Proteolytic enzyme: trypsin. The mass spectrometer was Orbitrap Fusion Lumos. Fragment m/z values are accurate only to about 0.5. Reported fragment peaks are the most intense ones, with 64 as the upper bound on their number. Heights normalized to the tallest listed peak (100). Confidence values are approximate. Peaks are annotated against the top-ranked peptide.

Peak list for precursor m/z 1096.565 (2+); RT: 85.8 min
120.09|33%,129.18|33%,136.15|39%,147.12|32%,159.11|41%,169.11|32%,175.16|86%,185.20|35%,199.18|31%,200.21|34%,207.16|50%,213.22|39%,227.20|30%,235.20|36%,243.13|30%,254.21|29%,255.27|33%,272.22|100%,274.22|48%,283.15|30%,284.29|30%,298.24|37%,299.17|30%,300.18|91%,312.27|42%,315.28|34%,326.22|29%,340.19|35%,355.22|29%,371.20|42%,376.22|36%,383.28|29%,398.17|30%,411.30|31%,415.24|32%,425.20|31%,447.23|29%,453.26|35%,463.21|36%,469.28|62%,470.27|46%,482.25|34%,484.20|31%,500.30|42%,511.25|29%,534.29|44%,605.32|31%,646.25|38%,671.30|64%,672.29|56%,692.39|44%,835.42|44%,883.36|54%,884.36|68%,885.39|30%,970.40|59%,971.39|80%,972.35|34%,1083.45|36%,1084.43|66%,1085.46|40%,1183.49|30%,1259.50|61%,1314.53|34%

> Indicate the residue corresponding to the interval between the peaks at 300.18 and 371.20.
The residue mass of alanine (A) is 71.04, which matches the gap of 71.02.

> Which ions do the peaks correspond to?
y1 at 147.12, y4 at 376.22, y5 at 463.21, y6 at 534.29, y7 at 605.32, y8 at 692.39, y9 at 835.42, y13 at 1259.50, b2 at 300.18, b3 at 371.20, b4-NH3 at 482.25, a2 at 272.22, imm Y at 136.15

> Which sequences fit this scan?
WLAQGTIYPDVIE(me)SAASATGK [90%]